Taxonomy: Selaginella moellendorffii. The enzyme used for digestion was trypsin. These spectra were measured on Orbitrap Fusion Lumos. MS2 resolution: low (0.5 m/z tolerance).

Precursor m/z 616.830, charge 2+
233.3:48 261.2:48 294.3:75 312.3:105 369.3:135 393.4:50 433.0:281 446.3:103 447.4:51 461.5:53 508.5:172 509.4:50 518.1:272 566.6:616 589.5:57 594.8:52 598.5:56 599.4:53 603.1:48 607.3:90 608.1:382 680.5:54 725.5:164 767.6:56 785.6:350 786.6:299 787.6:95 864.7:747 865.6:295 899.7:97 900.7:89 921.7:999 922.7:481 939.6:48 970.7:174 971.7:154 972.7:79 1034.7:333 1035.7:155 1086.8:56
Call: TPLGPSGDLTFK (prob. 99%)
PTMs: none
Elemental formula: C56H89N13O18
Intensity explained: 73%
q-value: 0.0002
Neutral mass: 1231.645 Da
Peak assignments:
508.5	y4
680.5	y6
767.6	y7
864.7	y8
433.0	y8^2+
921.7	y9
461.5	y9^2+
1034.7	y10
518.1	y10^2+
566.6	y11^2+
312.3	b3
369.3	b4
725.5	b8
939.6	b10
1086.8	b11
608.1	precursor-18^2+
509.4	y4 M+1
865.6	y8 M+1
922.7	y9 M+1
1035.7	y10 M+1